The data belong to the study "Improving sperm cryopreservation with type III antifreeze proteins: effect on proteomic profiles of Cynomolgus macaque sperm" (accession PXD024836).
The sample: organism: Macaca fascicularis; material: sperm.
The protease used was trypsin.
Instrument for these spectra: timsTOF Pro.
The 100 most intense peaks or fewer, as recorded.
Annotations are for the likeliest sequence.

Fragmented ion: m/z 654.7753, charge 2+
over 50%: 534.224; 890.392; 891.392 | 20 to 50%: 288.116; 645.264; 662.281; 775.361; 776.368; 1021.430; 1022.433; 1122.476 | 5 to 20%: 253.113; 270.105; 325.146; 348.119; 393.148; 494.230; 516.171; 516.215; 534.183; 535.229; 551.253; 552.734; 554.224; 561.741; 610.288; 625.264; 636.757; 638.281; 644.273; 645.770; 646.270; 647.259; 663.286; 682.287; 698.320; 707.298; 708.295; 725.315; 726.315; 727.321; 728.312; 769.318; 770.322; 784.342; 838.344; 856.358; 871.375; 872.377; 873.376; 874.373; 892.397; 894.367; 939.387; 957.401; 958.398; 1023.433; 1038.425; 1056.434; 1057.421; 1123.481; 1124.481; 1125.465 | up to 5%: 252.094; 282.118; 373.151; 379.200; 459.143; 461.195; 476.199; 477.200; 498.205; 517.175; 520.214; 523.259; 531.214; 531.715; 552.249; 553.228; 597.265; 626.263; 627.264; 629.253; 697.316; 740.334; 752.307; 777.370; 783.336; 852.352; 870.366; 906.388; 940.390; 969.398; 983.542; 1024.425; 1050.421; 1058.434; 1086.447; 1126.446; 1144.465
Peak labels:
- y2+ +SF, 253.113
- y5+ +HGS, 534.224
- y6+ +Q, 662.281
- y7+ +L, 775.361
- y8+ +D, 890.392
- y9+ +M, 1021.430
- y10+ +T, 1122.476
- y10++, 561.741
- b3+ +GET, 288.116
- b5+ +MD, 534.183
- b6+ +L, 647.259
- b9+ +QHG, 969.398
- b10+ +S, 1056.434
- y5-H2O+, 516.215
- y6-H2O+, 644.273
- y8-H2O+, 872.377
- y10-H2O++, 552.734
- y10-NH3++, 553.228
- b3-H2O+, 270.105
- b5-H2O+, 516.171
- b6-H2O+, 629.253
- b8-H2O+, 894.367
- b9-H2O++, 476.199
- b10-H2O+, 1038.425
- b11-NH3+, 1126.446
- HGS internal, 282.118
- TMD internal, 348.119
- DLQH internal, 494.230
- b5-H2O+ iso1, 517.175
- y5+ iso1, 535.229
- y6+ iso1, 663.286
- y7+ iso1, 776.368
- y7+ iso2, 777.370
- y8+ iso1, 891.392
- y8+ iso2, 892.397
- y9+ iso1, 1022.433
- y9+ iso2, 1023.433
- y10+ iso1, 1123.481
- y10+ iso2, 1124.481
Candidate: GETMDLQHGSSF
Est. probability: 0.99
Competing matches: none found
Modifications: none | Chemical formula: C54H81N15O21S | Calculated mass: 1307.5452 Da | Mass error: -7.0 ppm | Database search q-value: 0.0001 | Neutral mass: 1307.536 Da | Specificity: one end was not made by the enzyme